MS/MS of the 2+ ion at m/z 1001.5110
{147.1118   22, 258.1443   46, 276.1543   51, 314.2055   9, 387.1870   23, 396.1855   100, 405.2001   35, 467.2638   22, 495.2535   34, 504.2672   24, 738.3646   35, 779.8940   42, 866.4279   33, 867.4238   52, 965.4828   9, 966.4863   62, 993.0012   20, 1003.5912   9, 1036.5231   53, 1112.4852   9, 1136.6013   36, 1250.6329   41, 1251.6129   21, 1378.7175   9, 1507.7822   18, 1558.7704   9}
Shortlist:
- (-17.03)-QAVGGVEKDVAVQSFVEEK - 99%
Modifications: cyclisation to pyroglutamate on the N-terminus | Elemental formula: C88H140N22O31 | Calculated monoisotopic mass: 2001.0055 Da | Precursor mass error: +1.0 ppm | Share of listed intensity explained: 85% | Bonds covered: 13 of 18 | Protein match: Protein translocase subunit SecD (secD, Q88PL5) | Protein positions: 378-396 | Species: Pseudomonas putida | Observed mass: 2001.007 Da | Stretches of unproven order: Q1-G5, S14-F15
Fragment assignments:
147.1118 → y(1)
276.1543 → y(2)
405.2001 → y(3)
504.2672 → y(4)
738.3646 → y(6)
866.4279 → y(7)
965.4828 → y(8)
1036.5231 → y(9)
1250.6329 → y(11)
1378.7175 → y(12)
1507.7822 → y(13)
396.1855 → b(5)
495.2535 → b(6)
867.4238 → b(9)
966.4863 → b(10)
1136.6013 → b(12)
258.1443 → y(2)-H2O
387.1870 → y(3)-H2O
993.0012 → parent-NH3^2+

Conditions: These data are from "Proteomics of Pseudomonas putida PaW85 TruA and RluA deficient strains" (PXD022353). The sample is from Pseudomonas putida KT2440. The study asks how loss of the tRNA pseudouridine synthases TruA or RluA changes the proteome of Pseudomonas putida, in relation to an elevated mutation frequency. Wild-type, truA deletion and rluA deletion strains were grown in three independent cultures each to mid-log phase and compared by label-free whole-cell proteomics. Sample details: strain: PaW85 (KT2440 isogenic); material: whole cells; genotype: rluA deletion; medium: M9 glucose + casamino acids; time: mid-log phase. enzyme=trypsin. Note that the instrument was LTQ Orbitrap XL.